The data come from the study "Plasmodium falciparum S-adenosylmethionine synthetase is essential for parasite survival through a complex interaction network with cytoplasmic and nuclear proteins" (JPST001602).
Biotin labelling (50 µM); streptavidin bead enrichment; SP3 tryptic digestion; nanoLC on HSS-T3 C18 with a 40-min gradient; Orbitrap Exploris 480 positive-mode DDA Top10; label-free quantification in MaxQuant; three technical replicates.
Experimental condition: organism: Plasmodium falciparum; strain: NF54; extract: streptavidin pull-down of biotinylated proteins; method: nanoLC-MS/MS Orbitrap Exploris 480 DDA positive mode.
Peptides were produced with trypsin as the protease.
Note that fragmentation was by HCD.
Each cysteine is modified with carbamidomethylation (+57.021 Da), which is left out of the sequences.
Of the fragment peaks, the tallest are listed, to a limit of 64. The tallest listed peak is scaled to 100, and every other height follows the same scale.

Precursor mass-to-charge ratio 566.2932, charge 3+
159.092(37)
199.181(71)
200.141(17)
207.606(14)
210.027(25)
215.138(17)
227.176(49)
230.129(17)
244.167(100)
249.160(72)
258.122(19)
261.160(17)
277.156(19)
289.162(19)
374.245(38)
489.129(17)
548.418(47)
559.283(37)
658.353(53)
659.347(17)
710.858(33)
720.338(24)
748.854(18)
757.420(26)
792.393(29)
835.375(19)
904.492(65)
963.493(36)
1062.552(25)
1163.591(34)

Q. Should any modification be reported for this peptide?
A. No, none.

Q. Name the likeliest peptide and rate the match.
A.
1. IYAWTVKDFAEEPK (confidence 0.99)

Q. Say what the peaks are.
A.
m/z 159.092: immonium W
m/z 244.167: y2
m/z 249.160: a2
m/z 277.156: b2
m/z 710.858: y12 2+
m/z 792.393: y13 2+
m/z 835.375: y7
m/z 963.493: y8
m/z 1062.552: y9
m/z 1163.591: y10
Probable second peptide in the scan: IIFVVGGPGSGK (2+, m/z 565.83): b2 227.176, b3 374.245, y7 559.283, y8 658.353, y9 757.420, y10 904.492